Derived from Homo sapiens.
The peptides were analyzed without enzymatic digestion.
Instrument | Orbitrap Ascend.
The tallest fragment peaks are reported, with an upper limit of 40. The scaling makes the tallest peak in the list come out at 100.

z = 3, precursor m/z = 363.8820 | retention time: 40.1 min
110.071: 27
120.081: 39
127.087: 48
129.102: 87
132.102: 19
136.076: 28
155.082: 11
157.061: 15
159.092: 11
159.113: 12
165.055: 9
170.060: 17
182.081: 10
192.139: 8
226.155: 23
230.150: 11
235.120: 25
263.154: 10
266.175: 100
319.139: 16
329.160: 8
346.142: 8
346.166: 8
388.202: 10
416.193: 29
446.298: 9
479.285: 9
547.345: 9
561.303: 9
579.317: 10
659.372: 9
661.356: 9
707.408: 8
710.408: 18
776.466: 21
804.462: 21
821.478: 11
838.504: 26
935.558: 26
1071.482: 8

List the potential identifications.
GPPKYTKSVL (99%)

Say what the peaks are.
127.087 -> a2; 132.102 -> y1; 136.076 -> imm(Y); 155.082 -> b2; 446.298 -> y4; 547.345 -> y5; 710.408 -> y6; 821.478 -> y7-NH3; 838.504 -> y7; 935.558 -> y8

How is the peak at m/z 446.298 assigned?
m/z: 446.298 | Ion: y4 | Description: the last 4 residues (KSVL), charge 1+

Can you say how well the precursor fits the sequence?
The computed m/z is 363.8816; the error is therefore +1.1 ppm.